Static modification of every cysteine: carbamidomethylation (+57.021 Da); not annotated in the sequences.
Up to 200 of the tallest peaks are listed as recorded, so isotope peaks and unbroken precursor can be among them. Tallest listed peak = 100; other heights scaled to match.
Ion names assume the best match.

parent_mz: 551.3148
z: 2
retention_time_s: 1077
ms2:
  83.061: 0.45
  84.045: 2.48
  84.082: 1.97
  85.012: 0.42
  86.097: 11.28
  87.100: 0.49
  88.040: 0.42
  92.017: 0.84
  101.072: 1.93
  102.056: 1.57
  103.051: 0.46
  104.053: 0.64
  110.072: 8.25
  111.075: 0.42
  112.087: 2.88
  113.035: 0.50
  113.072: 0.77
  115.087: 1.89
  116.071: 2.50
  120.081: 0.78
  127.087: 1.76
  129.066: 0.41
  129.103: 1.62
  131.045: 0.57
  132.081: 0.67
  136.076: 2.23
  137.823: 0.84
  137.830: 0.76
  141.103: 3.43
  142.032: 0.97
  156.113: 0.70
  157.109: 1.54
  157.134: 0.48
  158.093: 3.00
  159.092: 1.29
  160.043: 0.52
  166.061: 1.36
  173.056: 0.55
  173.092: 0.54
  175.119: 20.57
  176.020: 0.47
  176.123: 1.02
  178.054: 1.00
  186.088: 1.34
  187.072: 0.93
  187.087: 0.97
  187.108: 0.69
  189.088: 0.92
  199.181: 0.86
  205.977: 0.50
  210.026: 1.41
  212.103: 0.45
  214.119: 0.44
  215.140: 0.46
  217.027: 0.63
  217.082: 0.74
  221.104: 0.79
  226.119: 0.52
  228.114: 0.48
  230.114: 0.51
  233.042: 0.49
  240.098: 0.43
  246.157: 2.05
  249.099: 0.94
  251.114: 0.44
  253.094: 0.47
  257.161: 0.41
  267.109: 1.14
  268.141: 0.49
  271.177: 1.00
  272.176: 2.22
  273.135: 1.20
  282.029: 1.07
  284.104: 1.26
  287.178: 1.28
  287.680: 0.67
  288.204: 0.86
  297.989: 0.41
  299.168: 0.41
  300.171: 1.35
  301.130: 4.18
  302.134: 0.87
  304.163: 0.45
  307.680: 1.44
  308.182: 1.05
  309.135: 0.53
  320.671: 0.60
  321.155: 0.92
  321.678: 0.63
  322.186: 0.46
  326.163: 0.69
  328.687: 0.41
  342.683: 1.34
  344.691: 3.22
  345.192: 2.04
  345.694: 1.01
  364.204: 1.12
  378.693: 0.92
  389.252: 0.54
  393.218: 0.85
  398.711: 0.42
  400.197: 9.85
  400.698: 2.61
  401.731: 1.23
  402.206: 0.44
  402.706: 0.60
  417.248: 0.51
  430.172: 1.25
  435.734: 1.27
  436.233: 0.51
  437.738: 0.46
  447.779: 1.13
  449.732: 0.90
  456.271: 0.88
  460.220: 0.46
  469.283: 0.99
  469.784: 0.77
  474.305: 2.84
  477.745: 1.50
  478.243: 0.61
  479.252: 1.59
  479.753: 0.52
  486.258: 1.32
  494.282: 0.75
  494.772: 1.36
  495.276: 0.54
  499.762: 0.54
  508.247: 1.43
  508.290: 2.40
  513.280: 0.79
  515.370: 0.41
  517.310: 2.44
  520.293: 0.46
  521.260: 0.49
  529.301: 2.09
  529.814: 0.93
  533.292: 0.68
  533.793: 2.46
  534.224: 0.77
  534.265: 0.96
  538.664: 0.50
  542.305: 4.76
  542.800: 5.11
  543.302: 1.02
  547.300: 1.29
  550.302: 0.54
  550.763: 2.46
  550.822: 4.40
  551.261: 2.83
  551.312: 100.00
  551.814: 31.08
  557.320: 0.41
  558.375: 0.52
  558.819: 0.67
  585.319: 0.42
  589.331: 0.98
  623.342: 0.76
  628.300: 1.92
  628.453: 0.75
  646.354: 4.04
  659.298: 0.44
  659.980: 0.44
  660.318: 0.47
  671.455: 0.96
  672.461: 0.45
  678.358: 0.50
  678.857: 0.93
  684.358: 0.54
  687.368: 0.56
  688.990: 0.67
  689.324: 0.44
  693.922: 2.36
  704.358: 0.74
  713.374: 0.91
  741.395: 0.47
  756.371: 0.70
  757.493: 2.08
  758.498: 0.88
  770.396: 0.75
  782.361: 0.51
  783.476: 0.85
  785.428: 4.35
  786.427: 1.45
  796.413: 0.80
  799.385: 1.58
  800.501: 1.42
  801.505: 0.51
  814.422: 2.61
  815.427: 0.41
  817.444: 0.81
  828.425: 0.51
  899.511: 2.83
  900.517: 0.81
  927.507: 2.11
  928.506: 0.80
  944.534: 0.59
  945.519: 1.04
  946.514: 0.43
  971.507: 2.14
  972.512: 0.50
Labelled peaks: {"84.045": "imm E-H2O", "86.097": "imm L/I", "87.100": "imm L/I M+1", "102.056": "imm E", "112.087": "imm R-NH3", "157.109": "y1-H2O", "158.093": "y1-NH3", "159.092": "imm W", "175.119": "y1", "176.123": "y1 M+1", "212.103": "GAT-H2O internal", "230.114": "GAT internal", "271.177": "y2-NH3", "272.176": "a2", "288.204": "y2", "300.171": "b2", "389.252": "y3", "393.218": "y7-NH3 2+", "398.711": "b7-H2O 2+", "401.731": "y7 2+", "456.271": "b3", "486.258": "y8-NH3 2+", "494.772": "y8 2+", "495.276": "y8 2+ M+1", "517.310": "y5", "542.305": "precursor-H2O 2+", "542.800": "precursor-NH3 2+", "543.302": "precursor-NH3 2+ M+1", "551.312": "precursor 2+", "551.814": "precursor 2+ M+1", "557.320": "a4", "585.319": "b4", "646.354": "y6", "713.374": "b6", "785.428": "y7-NH3", "786.427": "a7", "796.413": "b7-H2O", "814.422": "b7", "815.427": "b7 M+1", "899.511": "a8", "900.517": "a8 M+1", "927.507": "b8", "928.506": "b8 M+1", "971.507": "y8-NH3", "972.512": "y8-NH3 M+1"}
Best hit: LWREGATLR - very strong
Intensity explained: 57%; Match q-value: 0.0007; Precursor neutral mass: 1100.615 Da; Order not shown by the fragments: G5-A6

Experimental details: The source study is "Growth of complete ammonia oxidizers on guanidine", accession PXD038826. Sample source (organism): Candidatus Nitrospira inopinata. The proteins had been digested by trypsin. The fragmentation method was HCD, and the measurements were made on Q Exactive HF.